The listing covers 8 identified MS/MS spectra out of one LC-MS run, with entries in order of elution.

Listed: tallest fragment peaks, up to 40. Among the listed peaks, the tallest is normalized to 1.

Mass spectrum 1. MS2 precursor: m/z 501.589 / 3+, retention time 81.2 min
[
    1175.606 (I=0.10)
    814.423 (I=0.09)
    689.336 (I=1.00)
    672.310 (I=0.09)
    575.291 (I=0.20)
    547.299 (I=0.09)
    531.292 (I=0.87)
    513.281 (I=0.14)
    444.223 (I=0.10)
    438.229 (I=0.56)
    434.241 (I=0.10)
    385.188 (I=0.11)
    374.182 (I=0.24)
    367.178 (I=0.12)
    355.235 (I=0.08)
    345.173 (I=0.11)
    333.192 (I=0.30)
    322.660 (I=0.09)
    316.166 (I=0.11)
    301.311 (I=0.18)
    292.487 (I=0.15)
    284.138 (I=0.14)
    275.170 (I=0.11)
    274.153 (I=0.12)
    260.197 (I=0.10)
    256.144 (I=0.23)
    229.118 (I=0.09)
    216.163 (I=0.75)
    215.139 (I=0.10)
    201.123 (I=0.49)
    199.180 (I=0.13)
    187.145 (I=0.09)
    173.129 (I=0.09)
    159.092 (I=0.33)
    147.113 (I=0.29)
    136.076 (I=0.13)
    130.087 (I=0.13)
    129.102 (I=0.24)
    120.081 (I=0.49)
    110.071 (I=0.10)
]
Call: DGRFVNPWPTWK
Conf.: 99%
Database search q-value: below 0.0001
Annotated peaks:
[
    1175.606 (I=0.10) n/a
    814.423 (I=0.09) y6
    689.336 (I=1.00) b6
    672.310 (I=0.09) b6-17
    575.291 (I=0.20) b5
    547.299 (I=0.09) a5
    531.292 (I=0.87) y4
    513.281 (I=0.14) y4-18
    444.223 (I=0.10) n/a
    438.229 (I=0.56) n/a
    434.241 (I=0.10) y3
    385.188 (I=0.11) b7-17^2
    374.182 (I=0.24) n/a
    367.178 (I=0.12) n/a
    355.235 (I=0.08) n/a
    345.173 (I=0.11) b6^2
    333.192 (I=0.30) y2
    322.660 (I=0.09) n/a
    316.166 (I=0.11) y2-17
    301.311 (I=0.18) n/a
    292.487 (I=0.15) n/a
    284.138 (I=0.14) internal PW
    275.170 (I=0.11) n/a
    274.153 (I=0.12) n/a
    260.197 (I=0.10) n/a
    256.144 (I=0.23) internal PW-28
    229.118 (I=0.09) n/a
    216.163 (I=0.75) n/a
    215.139 (I=0.10) n/a
    201.123 (I=0.49) n/a
    199.180 (I=0.13) n/a
    187.145 (I=0.09) n/a
    173.129 (I=0.09) n/a
    159.092 (I=0.33) imm(W)
    147.113 (I=0.29) y1
    136.076 (I=0.13) n/a
    130.087 (I=0.13) y1-17
    129.102 (I=0.24) y1-18
    120.081 (I=0.49) imm(F)
    110.071 (I=0.10) n/a
]

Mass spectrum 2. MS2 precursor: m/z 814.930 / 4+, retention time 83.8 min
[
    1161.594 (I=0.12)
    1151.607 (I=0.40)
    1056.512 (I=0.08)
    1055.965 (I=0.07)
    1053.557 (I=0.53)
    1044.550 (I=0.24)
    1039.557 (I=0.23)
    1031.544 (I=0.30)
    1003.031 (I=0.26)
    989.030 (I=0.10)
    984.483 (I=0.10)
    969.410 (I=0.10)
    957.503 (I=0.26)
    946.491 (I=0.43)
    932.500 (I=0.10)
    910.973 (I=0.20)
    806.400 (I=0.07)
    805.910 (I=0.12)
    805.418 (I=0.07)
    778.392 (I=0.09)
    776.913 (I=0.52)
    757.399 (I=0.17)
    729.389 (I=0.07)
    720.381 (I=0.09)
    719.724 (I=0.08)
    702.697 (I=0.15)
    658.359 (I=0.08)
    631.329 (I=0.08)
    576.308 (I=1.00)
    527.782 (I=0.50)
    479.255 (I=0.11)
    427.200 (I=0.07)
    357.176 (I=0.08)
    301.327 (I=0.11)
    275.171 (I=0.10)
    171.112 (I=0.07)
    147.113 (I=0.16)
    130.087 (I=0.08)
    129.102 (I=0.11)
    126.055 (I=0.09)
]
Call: GLTNQRAQDILARDGPNALTPPPTTPEWVK
Conf.: 90%
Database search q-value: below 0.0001
Annotated peaks:
[
    1161.594 (I=0.12) n/a
    1151.607 (I=0.40) y10
    1056.512 (I=0.08) n/a
    1055.965 (I=0.07) n/a
    1053.557 (I=0.53) b20^2
    1044.550 (I=0.24) b20-18^2
    1039.557 (I=0.23) n/a
    1031.544 (I=0.30) n/a
    1003.031 (I=0.26) b19^2
    989.030 (I=0.10) n/a
    984.483 (I=0.10) b9
    969.410 (I=0.10) n/a
    957.503 (I=0.26) y8
    946.491 (I=0.43) b18^2
    932.500 (I=0.10) n/a
    910.973 (I=0.20) b17^2
    806.400 (I=0.07) n/a
    805.910 (I=0.12) n/a
    805.418 (I=0.07) b15^2
    778.392 (I=0.09) n/a
    776.913 (I=0.52) b14^2
    757.399 (I=0.17) n/a
    729.389 (I=0.07) n/a
    720.381 (I=0.09) n/a
    719.724 (I=0.08) n/a
    702.697 (I=0.15) n/a
    658.359 (I=0.08) y5
    631.329 (I=0.08) b18^3
    576.308 (I=1.00) y10^2
    527.782 (I=0.50) y9^2
    479.255 (I=0.11) y8^2
    427.200 (I=0.07) n/a
    357.176 (I=0.08) internal QDI
    301.327 (I=0.11) n/a
    275.171 (I=0.10) n/a
    171.112 (I=0.07) b2
    147.113 (I=0.16) y1
    130.087 (I=0.08) y1-17
    129.102 (I=0.11) y1-18
    126.055 (I=0.09) n/a
]

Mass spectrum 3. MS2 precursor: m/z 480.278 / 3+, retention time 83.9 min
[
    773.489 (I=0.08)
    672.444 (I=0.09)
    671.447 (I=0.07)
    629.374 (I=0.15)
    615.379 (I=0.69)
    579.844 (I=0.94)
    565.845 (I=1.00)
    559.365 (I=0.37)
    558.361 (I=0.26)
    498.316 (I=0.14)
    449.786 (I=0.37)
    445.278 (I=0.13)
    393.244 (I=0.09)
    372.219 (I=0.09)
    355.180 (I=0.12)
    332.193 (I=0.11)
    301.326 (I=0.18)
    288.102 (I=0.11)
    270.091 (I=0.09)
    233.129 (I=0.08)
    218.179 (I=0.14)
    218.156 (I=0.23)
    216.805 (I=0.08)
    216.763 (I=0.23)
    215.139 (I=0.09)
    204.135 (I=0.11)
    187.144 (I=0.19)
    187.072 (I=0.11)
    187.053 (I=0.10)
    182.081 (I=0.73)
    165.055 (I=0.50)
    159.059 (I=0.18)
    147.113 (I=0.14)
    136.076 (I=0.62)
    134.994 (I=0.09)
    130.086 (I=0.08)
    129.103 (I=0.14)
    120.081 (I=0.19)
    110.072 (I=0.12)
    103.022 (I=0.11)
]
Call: RVPYRIIPYVY
Conf.: 99%
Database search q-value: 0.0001
Annotated peaks:
[
    773.489 (I=0.08) n/a
    672.444 (I=0.09) n/a
    671.447 (I=0.07) n/a
    629.374 (I=0.15) b10^2
    615.379 (I=0.69) n/a
    579.844 (I=0.94) b9^2
    565.845 (I=1.00) n/a
    559.365 (I=0.37) n/a
    558.361 (I=0.26) n/a
    498.316 (I=0.14) b8^2
    449.786 (I=0.37) b7^2
    445.278 (I=0.13) n/a
    393.244 (I=0.09) b6^2
    372.219 (I=0.09) n/a
    355.180 (I=0.12) n/a
    332.193 (I=0.11) n/a
    301.326 (I=0.18) n/a
    288.102 (I=0.11) n/a
    270.091 (I=0.09) n/a
    233.129 (I=0.08) n/a
    218.179 (I=0.14) n/a
    218.156 (I=0.23) n/a
    216.805 (I=0.08) n/a
    216.763 (I=0.23) n/a
    215.139 (I=0.09) n/a
    204.135 (I=0.11) n/a
    187.144 (I=0.19) n/a
    187.072 (I=0.11) n/a
    187.053 (I=0.10) n/a
    182.081 (I=0.73) y1
    165.055 (I=0.50) n/a
    159.059 (I=0.18) n/a
    147.113 (I=0.14) n/a
    136.076 (I=0.62) imm(Y)
    134.994 (I=0.09) n/a
    130.086 (I=0.08) n/a
    129.103 (I=0.14) n/a
    120.081 (I=0.19) b2-17^2
    110.072 (I=0.12) n/a
    103.022 (I=0.11) n/a
]

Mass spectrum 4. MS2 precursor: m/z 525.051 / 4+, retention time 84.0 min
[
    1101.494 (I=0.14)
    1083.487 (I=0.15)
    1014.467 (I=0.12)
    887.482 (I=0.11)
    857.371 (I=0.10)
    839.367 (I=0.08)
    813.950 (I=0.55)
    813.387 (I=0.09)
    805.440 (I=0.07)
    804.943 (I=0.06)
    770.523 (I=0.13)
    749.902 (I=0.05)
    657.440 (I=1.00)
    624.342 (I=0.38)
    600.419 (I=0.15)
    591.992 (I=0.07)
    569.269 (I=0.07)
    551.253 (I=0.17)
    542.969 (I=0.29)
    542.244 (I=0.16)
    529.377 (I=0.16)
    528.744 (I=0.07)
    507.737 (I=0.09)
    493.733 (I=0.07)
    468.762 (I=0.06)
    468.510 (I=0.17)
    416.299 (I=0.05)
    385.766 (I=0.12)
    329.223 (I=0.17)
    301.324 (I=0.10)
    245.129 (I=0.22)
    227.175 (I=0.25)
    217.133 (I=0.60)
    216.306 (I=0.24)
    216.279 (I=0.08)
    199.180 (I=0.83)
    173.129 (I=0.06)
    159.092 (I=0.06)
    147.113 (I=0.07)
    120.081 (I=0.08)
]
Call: LLPFPRAEDSGGSLGALRLK
Conf.: 90%
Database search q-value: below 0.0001
Annotated peaks:
[
    1101.494 (I=0.14) n/a
    1083.487 (I=0.15) n/a
    1014.467 (I=0.12) n/a
    887.482 (I=0.11) y17^2
    857.371 (I=0.10) n/a
    839.367 (I=0.08) n/a
    813.950 (I=0.55) y16^2
    813.387 (I=0.09) n/a
    805.440 (I=0.07) y16-17^2
    804.943 (I=0.06) y16-18^2
    770.523 (I=0.13) y7
    749.902 (I=0.05) n/a
    657.440 (I=1.00) y6
    624.342 (I=0.38) y18^3
    600.419 (I=0.15) y5
    591.992 (I=0.07) y17^3
    569.269 (I=0.07) internal PRAED
    551.253 (I=0.17) n/a
    542.969 (I=0.29) y16^3
    542.244 (I=0.16) n/a
    529.377 (I=0.16) y4
    528.744 (I=0.07) n/a
    507.737 (I=0.09) n/a
    493.733 (I=0.07) n/a
    468.762 (I=0.06) y18^4 iso1
    468.510 (I=0.17) y18^4
    416.299 (I=0.05) y3
    385.766 (I=0.12) y7^2
    329.223 (I=0.17) y6^2
    301.324 (I=0.10) n/a
    245.129 (I=0.22) internal PF
    227.175 (I=0.25) b2
    217.133 (I=0.60) internal PF-28
    216.306 (I=0.24) n/a
    216.279 (I=0.08) n/a
    199.180 (I=0.83) a2
    173.129 (I=0.06) n/a
    159.092 (I=0.06) n/a
    147.113 (I=0.07) y1
    120.081 (I=0.08) imm(F)
]

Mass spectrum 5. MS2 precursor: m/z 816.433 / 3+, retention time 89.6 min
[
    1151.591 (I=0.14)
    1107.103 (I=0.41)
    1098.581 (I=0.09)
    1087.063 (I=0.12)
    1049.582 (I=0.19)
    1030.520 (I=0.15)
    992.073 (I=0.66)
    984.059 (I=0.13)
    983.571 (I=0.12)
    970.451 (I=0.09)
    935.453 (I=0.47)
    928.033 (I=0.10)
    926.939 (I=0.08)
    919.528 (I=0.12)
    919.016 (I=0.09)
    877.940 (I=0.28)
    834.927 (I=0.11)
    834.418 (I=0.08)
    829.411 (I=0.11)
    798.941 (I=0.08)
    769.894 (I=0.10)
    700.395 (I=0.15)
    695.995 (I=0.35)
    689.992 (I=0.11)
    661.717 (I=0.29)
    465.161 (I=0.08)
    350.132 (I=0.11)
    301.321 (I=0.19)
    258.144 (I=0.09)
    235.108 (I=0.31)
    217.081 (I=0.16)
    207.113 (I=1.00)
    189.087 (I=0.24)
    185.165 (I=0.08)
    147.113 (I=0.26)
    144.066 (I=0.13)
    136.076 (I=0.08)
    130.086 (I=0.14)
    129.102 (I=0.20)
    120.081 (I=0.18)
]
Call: SFDDPIVQTERIRLPYELQK
Conf.: 90%
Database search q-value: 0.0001
Annotated peaks:
[
    1151.591 (I=0.14) n/a
    1107.103 (I=0.41) y18^2
    1098.581 (I=0.09) y18-17^2
    1087.063 (I=0.12) b18^2
    1049.582 (I=0.19) y17^2
    1030.520 (I=0.15) b17^2
    992.073 (I=0.66) y16^2
    984.059 (I=0.13) n/a
    983.571 (I=0.12) y16-17^2
    970.451 (I=0.09) n/a
    935.453 (I=0.47) n/a
    928.033 (I=0.10) n/a
    926.939 (I=0.08) n/a
    919.528 (I=0.12) n/a
    919.016 (I=0.09) n/a
    877.940 (I=0.28) n/a
    834.927 (I=0.11) n/a
    834.418 (I=0.08) n/a
    829.411 (I=0.11) n/a
    798.941 (I=0.08) n/a
    769.894 (I=0.10) n/a
    700.395 (I=0.15) n/a
    695.995 (I=0.35) n/a
    689.992 (I=0.11) n/a
    661.717 (I=0.29) n/a
    465.161 (I=0.08) b4
    350.132 (I=0.11) b3
    301.321 (I=0.19) n/a
    258.144 (I=0.09) y2-17
    235.108 (I=0.31) b2
    217.081 (I=0.16) n/a
    207.113 (I=1.00) a2
    189.087 (I=0.24) n/a
    185.165 (I=0.08) n/a
    147.113 (I=0.26) y1
    144.066 (I=0.13) n/a
    136.076 (I=0.08) imm(Y)
    130.086 (I=0.14) y1-17
    129.102 (I=0.20) y1-18
    120.081 (I=0.18) imm(F)
]

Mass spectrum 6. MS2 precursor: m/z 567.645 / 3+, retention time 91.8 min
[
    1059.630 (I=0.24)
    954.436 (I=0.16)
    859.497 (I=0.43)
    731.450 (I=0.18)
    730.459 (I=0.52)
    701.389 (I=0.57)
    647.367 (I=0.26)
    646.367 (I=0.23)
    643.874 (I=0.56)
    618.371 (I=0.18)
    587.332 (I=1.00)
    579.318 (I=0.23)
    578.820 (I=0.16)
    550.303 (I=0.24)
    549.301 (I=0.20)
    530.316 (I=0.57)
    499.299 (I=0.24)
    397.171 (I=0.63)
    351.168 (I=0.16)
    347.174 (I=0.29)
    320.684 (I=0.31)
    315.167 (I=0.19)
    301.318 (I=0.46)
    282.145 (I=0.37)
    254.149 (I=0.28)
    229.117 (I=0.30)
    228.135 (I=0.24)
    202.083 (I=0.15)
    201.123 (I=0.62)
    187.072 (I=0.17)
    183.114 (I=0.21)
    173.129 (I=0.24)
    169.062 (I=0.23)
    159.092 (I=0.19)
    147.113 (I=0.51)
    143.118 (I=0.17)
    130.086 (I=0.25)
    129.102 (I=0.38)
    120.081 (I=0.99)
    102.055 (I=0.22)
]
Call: EGLDINSLESLGRGIK
Conf.: 99%
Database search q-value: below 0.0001
Annotated peaks:
[
    1059.630 (I=0.24) y10
    954.436 (I=0.16) b9-17
    859.497 (I=0.43) y8
    731.450 (I=0.18) n/a
    730.459 (I=0.52) y7
    701.389 (I=0.57) y13^2
    647.367 (I=0.26) n/a
    646.367 (I=0.23) n/a
    643.874 (I=0.56) y12^2
    618.371 (I=0.18) n/a
    587.332 (I=1.00) y11^2
    579.318 (I=0.23) y11-17^2 iso1
    578.820 (I=0.16) y11-17^2
    550.303 (I=0.24) n/a
    549.301 (I=0.20) n/a
    530.316 (I=0.57) y10^2
    499.299 (I=0.24) n/a
    397.171 (I=0.63) b4-18
    351.168 (I=0.16) n/a
    347.174 (I=0.29) n/a
    320.684 (I=0.31) n/a
    315.167 (I=0.19) internal INS
    301.318 (I=0.46) n/a
    282.145 (I=0.37) b3-18
    254.149 (I=0.28) n/a
    229.117 (I=0.30) internal LD
    228.135 (I=0.24) internal IN
    202.083 (I=0.15) internal NS
    201.123 (I=0.62) internal SL
    187.072 (I=0.17) b2
    183.114 (I=0.21) internal SL-18
    173.129 (I=0.24) internal SL-28
    169.062 (I=0.23) b2-18
    159.092 (I=0.19) n/a
    147.113 (I=0.51) y1
    143.118 (I=0.17) n/a
    130.086 (I=0.25) y1-17
    129.102 (I=0.38) y1-18
    120.081 (I=0.99) n/a
    102.055 (I=0.22) a1
]

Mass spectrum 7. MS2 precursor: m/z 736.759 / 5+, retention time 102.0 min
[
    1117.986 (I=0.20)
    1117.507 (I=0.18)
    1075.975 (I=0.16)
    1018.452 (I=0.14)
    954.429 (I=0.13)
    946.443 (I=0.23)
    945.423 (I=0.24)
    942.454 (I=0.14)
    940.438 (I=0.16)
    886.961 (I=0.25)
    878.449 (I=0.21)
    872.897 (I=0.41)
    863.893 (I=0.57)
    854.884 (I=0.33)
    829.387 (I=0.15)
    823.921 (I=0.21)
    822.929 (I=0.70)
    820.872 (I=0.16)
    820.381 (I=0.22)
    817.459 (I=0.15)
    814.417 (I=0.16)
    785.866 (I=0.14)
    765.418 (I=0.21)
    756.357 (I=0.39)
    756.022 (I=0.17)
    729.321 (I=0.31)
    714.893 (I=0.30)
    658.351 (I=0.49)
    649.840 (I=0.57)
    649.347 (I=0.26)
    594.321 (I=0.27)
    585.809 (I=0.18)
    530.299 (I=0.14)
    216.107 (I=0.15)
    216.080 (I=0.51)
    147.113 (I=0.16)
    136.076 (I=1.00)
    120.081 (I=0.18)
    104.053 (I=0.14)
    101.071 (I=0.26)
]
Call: (-17.03)-QLSDIEERHNHDLSSYQDTIQQLENELRGTK
Conf.: 90%
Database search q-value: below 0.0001
Annotated peaks:
[
    1117.986 (I=0.20) b19-17^2
    1117.507 (I=0.18) n/a
    1075.975 (I=0.16) b18^2
    1018.452 (I=0.14) b17^2
    954.429 (I=0.13) b16^2
    946.443 (I=0.23) n/a
    945.423 (I=0.24) b16-18^2
    942.454 (I=0.14) n/a
    940.438 (I=0.16) n/a
    886.961 (I=0.25) y15^2
    878.449 (I=0.21) y15-17^2
    872.897 (I=0.41) b15^2
    863.893 (I=0.57) b15-18^2
    854.884 (I=0.33) n/a
    829.387 (I=0.15) b14^2
    823.921 (I=0.21) n/a
    822.929 (I=0.70) y14^2
    820.872 (I=0.16) b14-17^2
    820.381 (I=0.22) b14-18^2
    817.459 (I=0.15) y7
    814.417 (I=0.16) y14-17^2
    785.866 (I=0.14) b13^2
    765.418 (I=0.21) y13^2
    756.357 (I=0.39) n/a
    756.022 (I=0.17) n/a
    729.321 (I=0.31) b12^2
    714.893 (I=0.30) y12^2
    658.351 (I=0.49) y11^2
    649.840 (I=0.57) y11-17^2
    649.347 (I=0.26) y11-18^2
    594.321 (I=0.27) y10^2
    585.809 (I=0.18) y10-17^2
    530.299 (I=0.14) n/a
    216.107 (I=0.15) n/a
    216.080 (I=0.51) n/a
    147.113 (I=0.16) y1
    136.076 (I=1.00) imm(Y)
    120.081 (I=0.18) n/a
    104.053 (I=0.14) n/a
    101.071 (I=0.26) imm(Q)
]

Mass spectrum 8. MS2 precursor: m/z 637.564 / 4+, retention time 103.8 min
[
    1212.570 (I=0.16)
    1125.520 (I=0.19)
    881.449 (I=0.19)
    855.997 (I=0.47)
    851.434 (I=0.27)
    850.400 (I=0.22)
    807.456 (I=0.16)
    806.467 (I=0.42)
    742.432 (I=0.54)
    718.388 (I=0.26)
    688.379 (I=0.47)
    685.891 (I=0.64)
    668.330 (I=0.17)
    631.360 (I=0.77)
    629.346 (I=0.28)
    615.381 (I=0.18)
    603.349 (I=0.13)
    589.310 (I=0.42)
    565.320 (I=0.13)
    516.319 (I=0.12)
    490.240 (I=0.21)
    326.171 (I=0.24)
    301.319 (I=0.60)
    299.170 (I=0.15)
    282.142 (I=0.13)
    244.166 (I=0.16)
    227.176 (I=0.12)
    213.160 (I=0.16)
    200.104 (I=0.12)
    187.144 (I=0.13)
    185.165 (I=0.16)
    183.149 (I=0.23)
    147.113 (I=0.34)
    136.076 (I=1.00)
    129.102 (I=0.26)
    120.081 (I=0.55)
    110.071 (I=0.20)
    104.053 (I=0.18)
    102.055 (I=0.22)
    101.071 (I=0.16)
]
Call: RGFEVVYMTEPIDEYCVQQLK
Conf.: 99%
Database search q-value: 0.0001
Annotated peaks:
[
    1212.570 (I=0.16) b10
    1125.520 (I=0.19) y9
    881.449 (I=0.19) y7
    855.997 (I=0.47) n/a
    851.434 (I=0.27) b7
    850.400 (I=0.22) n/a
    807.456 (I=0.16) n/a
    806.467 (I=0.42) n/a
    742.432 (I=0.54) n/a
    718.388 (I=0.26) y6
    688.379 (I=0.47) b6
    685.891 (I=0.64) n/a
    668.330 (I=0.17) y11^2
    631.360 (I=0.77) n/a
    629.346 (I=0.28) n/a
    615.381 (I=0.18) y5
    603.349 (I=0.13) n/a
    589.310 (I=0.42) b5
    565.320 (I=0.13) n/a
    516.319 (I=0.12) y4
    490.240 (I=0.21) b4
    326.171 (I=0.24) internal PID
    301.319 (I=0.60) n/a
    299.170 (I=0.15) n/a
    282.142 (I=0.13) n/a
    244.166 (I=0.16) n/a
    227.176 (I=0.12) n/a
    213.160 (I=0.16) n/a
    200.104 (I=0.12) n/a
    187.144 (I=0.13) n/a
    185.165 (I=0.16) n/a
    183.149 (I=0.23) n/a
    147.113 (I=0.34) y1
    136.076 (I=1.00) imm(Y)
    129.102 (I=0.26) y1-18
    120.081 (I=0.55) imm(F)
    110.071 (I=0.20) n/a
    104.053 (I=0.18) imm(M)
    102.055 (I=0.22) imm(E)
    101.071 (I=0.16) imm(Q)
]

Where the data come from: The material is from Mus musculus. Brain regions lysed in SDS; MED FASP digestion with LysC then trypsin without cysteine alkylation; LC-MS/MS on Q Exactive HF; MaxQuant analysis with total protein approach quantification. Sample details: strain: C57BL/10J; extract: SDS lysate, MED FASP LysC and trypsin digest. Digested with trypsin. Instrument: Q Exactive HF; fragmentation: HCD.